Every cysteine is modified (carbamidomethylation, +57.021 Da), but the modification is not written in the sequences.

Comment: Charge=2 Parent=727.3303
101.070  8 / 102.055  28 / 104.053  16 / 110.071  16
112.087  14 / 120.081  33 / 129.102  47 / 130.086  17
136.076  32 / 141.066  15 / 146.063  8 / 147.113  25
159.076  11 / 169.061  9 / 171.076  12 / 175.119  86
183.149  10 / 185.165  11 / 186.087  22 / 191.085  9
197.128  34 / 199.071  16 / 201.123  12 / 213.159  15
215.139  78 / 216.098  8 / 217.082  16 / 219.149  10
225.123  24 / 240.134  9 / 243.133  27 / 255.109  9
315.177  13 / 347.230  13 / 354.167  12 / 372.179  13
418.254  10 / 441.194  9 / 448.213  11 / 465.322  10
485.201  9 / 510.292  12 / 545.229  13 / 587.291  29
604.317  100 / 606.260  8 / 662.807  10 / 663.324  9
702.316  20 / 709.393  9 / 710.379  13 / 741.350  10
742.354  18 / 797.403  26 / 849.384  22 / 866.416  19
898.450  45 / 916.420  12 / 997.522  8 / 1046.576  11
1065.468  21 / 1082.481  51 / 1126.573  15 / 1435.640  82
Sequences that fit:
1) ELESEFDGESRR, probability 99%
Calculated mass: 1452.6481 Da | Mass error: -1.4 ppm | Explained intensity: 48% | Backbone bonds with an ion: 7 of 11 | Residues the ladder does not order: S4-E5, F6-D7, G8-E9, S10-R11
Annotation: {"a1": 102.055, "immonium R-NH3": 112.087, "immonium F": 120.081, "y1": 175.119, "internal-ES-H2O": 199.071, "a2": 215.139, "internal-ES": 217.082, "b2-H2O": 225.123, "b2": 243.133, "b3-H2O": 354.167, "b3": 372.179, "y3": 418.254, "b4-H2O": 441.194, "y5-NH3": 587.291, "y5": 604.317, "y10++": 606.260, "y11++": 662.807, "y6-NH3": 702.316, "y7-NH3": 849.384, "y7": 866.416, "y9-NH3": 1065.468, "y9": 1082.481}
Looks chimeric with: ANTGNVTGTEYTVK (2+, m/z 727.86): y1 147.113, b2 186.087, y3 347.230, y4 510.292, y7 797.403, y8 898.450, y9 997.522

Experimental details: The sample material stems from Schistosoma mansoni. Sample conditions: material: male posterior third (back end); time: adult, 45 days after mouse infection; sex: male. Proteolysis: trypsin.